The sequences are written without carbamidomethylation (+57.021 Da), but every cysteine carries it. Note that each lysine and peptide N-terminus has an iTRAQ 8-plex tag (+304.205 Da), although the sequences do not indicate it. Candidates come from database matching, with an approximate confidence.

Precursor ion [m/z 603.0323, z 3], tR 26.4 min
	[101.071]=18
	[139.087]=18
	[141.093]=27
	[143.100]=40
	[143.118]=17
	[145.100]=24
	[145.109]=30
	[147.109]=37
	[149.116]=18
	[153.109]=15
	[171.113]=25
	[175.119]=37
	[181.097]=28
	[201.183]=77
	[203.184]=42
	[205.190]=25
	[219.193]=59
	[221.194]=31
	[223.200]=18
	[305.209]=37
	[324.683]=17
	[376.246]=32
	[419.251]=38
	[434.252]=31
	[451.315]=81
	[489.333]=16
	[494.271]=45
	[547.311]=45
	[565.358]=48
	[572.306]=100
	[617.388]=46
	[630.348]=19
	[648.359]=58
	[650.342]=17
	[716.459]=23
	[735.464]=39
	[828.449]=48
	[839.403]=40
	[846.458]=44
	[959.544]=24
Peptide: NQTPTILGLNK - confident, 99%
Calculated monoisotopic mass: 1806.0825 Da | Precursor error: -4.1 ppm | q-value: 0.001 | Measured neutral mass: 1806.075 Da
Explained peaks: 451.315 is y1, 648.359 is b3, 828.449 is b5-H2O, 565.358 is y2, 547.311 is b2, 846.458 is b5, 735.464 is y4, 419.251 is b1, 305.209 is intact tag, 959.544 is b6, 630.348 is b3-H2O, 101.071 is imm Q

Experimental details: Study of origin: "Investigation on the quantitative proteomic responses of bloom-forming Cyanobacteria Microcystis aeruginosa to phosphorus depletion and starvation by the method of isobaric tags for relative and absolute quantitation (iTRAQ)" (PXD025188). The sample material stems from Microcystis aeruginosa. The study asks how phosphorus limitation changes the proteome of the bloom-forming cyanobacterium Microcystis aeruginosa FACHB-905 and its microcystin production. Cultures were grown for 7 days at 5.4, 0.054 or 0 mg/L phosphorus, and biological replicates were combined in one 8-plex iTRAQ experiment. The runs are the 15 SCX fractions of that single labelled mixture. The peptides result from digestion with trypsin. Spectra were recorded on Q Exactive HF using HCD fragmentation.